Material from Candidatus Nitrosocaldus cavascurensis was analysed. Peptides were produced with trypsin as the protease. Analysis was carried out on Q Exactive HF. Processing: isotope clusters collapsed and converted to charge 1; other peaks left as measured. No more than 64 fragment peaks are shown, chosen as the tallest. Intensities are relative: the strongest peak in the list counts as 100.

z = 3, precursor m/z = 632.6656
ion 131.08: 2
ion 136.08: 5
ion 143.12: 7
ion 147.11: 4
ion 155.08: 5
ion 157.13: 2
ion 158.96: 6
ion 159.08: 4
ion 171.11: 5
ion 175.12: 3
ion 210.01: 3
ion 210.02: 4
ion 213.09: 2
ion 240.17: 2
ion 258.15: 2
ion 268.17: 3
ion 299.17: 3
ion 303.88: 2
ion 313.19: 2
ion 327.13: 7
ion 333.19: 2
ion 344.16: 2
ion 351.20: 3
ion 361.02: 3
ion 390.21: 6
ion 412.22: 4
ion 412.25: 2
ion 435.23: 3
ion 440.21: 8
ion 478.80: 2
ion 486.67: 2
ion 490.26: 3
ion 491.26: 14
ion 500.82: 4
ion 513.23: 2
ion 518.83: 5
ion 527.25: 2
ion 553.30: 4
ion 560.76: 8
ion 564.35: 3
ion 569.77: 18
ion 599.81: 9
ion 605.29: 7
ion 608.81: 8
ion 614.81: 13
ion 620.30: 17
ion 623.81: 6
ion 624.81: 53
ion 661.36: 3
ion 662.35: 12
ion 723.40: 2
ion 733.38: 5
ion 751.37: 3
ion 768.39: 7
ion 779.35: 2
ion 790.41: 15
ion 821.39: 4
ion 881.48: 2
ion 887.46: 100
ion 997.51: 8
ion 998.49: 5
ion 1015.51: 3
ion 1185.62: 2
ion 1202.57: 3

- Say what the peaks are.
  175.12 is y1+ +R, 333.19 is y3+ +SA, 390.21 is y4+ +G, 491.26 is y5+ +T, 620.30 is y6+ +E, 733.38 is y7+ +L, 790.41 is y8+ +G, 887.46 is y9+ +P, 1015.51 is y10+ +Q, 1185.62 is y12+ +GI, 159.08 is b2+ +AS, 768.39 is b8+, 881.48 is b9+ +I, 435.23 is y9-H2O++, 997.51 is y10-H2O+, 998.49 is y10-NH3+, 751.37 is b8-NH3+, 131.08 is a2+, 143.12 is IG-CO internal, 155.08 is PG internal, 171.11 is IG internal, 213.09 is PD internal, 268.17 is PGL internal, 299.17 is GIQ internal, 327.13 is PDN internal, 412.25 is IGIQ internal, 440.21 is PDNI internal, 553.30 is PDNII internal

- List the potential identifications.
  ASPDNIIGIQPGLETGSAR
Posterior probability: 99%

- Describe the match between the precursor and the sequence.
  From the calculated m/z, 632.6656, an error of +0.1 ppm follows.

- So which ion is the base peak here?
  The signal at m/z 887.46 is annotated y9+: the last 9 residues (PGLETGSAR), charge 1+.

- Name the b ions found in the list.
  b2, b8 and b9.

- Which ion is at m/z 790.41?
  m/z 790.41 represents y8+, namely the last 8 residues (GLETGSAR), charge 1+.